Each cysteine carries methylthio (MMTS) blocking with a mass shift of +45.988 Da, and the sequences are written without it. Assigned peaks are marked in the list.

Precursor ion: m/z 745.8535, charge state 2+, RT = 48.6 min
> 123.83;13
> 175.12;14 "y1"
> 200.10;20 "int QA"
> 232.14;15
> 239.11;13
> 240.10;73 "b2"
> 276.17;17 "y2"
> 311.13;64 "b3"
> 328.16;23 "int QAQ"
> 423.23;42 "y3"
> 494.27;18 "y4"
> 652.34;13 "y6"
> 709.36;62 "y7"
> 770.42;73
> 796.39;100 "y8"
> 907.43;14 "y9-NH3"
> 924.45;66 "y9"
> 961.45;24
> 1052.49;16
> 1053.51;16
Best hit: [-17.0265]-QQAQQQSGGTAFTR
Match confidence: firm, 99%
Modifications: cyclisation to pyroglutamate on the N-terminus; Bonds covered: 10 of 13; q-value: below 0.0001; Protein match: General negative regulator of transcription subunit 4 (MOT2, P34909); Position in protein: 271-284; Taxon: Saccharomyces cerevisiae; Residues the ladder does not order: Q1-Q2, G9-T10

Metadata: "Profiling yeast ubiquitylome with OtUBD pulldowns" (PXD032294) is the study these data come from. The biological source of the sample is Saccharomyces cerevisiae. Recorded for this sample: material: whole cell lysate, affinity pulldown eluate; medium: YPD; time: mid-exponential phase. The proteins were cleaved with trypsin. Tandem mass spectra were obtained on Q Exactive.